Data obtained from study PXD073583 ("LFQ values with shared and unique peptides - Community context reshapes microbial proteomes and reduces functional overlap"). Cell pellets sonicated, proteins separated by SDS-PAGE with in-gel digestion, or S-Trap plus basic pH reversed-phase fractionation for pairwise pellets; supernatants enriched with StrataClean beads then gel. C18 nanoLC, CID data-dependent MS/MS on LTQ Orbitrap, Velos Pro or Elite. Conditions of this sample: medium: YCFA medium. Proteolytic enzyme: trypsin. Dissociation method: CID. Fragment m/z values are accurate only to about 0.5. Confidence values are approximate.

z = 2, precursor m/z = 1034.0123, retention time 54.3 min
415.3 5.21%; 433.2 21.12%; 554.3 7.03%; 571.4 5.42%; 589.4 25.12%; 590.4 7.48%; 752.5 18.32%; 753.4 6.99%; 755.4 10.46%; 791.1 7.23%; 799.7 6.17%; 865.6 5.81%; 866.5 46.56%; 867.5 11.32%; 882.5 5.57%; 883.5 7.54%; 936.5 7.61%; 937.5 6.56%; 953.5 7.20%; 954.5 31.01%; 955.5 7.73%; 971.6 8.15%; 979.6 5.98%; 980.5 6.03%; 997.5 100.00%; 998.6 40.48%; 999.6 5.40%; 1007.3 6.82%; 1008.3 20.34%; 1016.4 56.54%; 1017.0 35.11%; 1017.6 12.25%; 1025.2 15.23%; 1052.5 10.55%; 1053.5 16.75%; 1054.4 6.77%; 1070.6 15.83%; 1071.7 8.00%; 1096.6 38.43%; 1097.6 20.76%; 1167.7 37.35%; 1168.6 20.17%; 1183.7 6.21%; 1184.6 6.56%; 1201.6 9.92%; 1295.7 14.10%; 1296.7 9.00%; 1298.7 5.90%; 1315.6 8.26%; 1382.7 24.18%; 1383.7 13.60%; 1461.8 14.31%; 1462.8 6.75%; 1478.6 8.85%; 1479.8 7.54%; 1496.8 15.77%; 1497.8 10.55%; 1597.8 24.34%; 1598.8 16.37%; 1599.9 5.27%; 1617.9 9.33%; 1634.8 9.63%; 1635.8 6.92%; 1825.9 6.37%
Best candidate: QIDITNSQAVMNYGVGTQK (0.99)
PTMs: none | Molecular formula: C87H143N25O31S | Theoretical neutral mass: 2066.0103 Da | Precursor error: -0.1 ppm | Protein match: Uncharacterized conserved protein YaaN involved in tellurite resistance (SAMN02745229_02829, A0A1M5ZYL4) | Species: Butyrivibrio fibrisolvens | Order not shown by the fragments: Q1-I2, D3-I4, G14-V15, G16-K19
Annotation:
ion	m/z
y4-H2O	415.3
y4	433.2
b5-NH3	554.3
y6	589.4
y6 isotope	590.4
y7	752.5
y7 isotope	753.4
b7-NH3	755.4
y15++	799.7
y8	866.5
y8 isotope	867.5
b8-H2O	882.5
b8-NH3	883.5
b9-H2O	953.5
b9-NH3	954.5
b9-NH3 isotope	955.5
b9	971.6
y9-H2O	979.6
y9-NH3	980.5
y9	997.5
y9 isotope	998.6
parent-H2O++	1025.2
b10-NH3	1053.5
b10-NH3 isotope	1054.4
b10	1070.6
b10 isotope	1071.7
y10	1096.6
y10 isotope	1097.6
y11	1167.7
y11 isotope	1168.6
b11-H2O	1183.7
b11-NH3	1184.6
b11	1201.6
y12	1295.7
y12 isotope	1296.7
b12-NH3	1298.7
b12	1315.6
y13	1382.7
y13 isotope	1383.7
b13-NH3	1461.8
b13-NH3 isotope	1462.8
b13	1478.6
y14	1496.8
y14 isotope	1497.8
y15	1597.8
y15 isotope	1598.8
b15-NH3	1617.9
b15	1634.8
b15 isotope	1635.8
y17	1825.9